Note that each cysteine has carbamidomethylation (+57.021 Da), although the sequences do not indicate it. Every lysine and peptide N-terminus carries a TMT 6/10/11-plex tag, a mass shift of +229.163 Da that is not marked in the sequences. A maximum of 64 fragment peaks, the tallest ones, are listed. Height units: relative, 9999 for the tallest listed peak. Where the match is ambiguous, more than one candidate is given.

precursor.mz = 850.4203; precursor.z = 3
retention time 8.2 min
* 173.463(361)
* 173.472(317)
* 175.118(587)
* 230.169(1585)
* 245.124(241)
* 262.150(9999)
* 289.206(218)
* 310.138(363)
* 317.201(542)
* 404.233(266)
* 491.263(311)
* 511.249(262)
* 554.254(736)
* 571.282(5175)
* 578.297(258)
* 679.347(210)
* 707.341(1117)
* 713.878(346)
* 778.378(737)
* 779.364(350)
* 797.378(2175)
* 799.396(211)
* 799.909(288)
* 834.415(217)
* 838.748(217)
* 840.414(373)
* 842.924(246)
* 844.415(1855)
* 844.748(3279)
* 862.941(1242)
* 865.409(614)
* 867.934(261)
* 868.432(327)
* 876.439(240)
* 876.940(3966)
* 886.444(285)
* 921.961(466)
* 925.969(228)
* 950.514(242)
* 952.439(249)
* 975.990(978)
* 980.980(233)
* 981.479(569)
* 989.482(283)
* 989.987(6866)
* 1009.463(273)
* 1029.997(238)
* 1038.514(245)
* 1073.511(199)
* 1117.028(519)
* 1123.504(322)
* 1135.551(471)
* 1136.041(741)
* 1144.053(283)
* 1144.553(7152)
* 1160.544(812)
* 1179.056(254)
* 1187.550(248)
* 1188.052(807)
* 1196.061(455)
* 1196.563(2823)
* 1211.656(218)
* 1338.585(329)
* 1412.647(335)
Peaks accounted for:
175.118: y1 +R
262.150: y2 +S
571.282: y5 +PPD
797.378: y7 +PE
1211.656: y9 +GK
713.878: y11²⁺ +SQ
842.924: y14²⁺ +SGN
886.444: y15²⁺ +S
921.961: y16²⁺ +A
1029.997: y18²⁺ +SE
1073.511: y19²⁺ +S
1117.028: y20²⁺ +S
317.201: b1 +S
404.233: b2 +S
491.263: b3 +S
578.297: b4 +S
707.341: b5 +E
778.378: b6 +A
865.409: b7 +S
952.439: b8 +S
1009.463: b9 +G
1123.504: b10 +N
1338.585: b12 +SQ
876.940: b14²⁺ +GK
989.987: b16²⁺ +PE
1038.514: b17²⁺ +P
1144.553: b19²⁺ +PD
245.124: y2-NH3
554.254: y5-NH3
779.364: y7-H2O
834.415: y14-NH3²⁺
867.934: b14-H2O²⁺
868.432: b14-NH3²⁺
980.980: b16-H2O²⁺
981.479: b16-NH3²⁺
1135.551: b19-H2O²⁺
1136.041: b19-NH3²⁺
1179.056: b20-H2O²⁺
289.206: a1
679.347: a5
844.415: p-H2O³⁺
844.748: p-NH3³⁺
310.138: PPD internal
230.169: cleaved tag
Shortlist:
1. SSSSEASSGNSQGKPEPPDSR [near certain]
PTMs: only the fixed ones
Precursor error: -0.6 ppm
Intensity explained: 83%
Precursor neutral mass: 2548.239 Da
Residues whose order the peaks leave open: S11-Q12, G13-K14, P15-E16, P18-D19

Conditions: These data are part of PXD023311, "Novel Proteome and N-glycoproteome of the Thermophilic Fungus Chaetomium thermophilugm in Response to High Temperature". This one is from Thermochaetoides thermophila. Recorded for this sample: strain: CGMCC 3.17990; material: mycelium; medium: CCM medium; time: 3 days growth; temperature: 30, 50 and 55 °C mixed in one TMT set; fraction: 6. The digest was prepared with trypsin. Precursors were fragmented using HCD; instrument: Q Exactive Plus.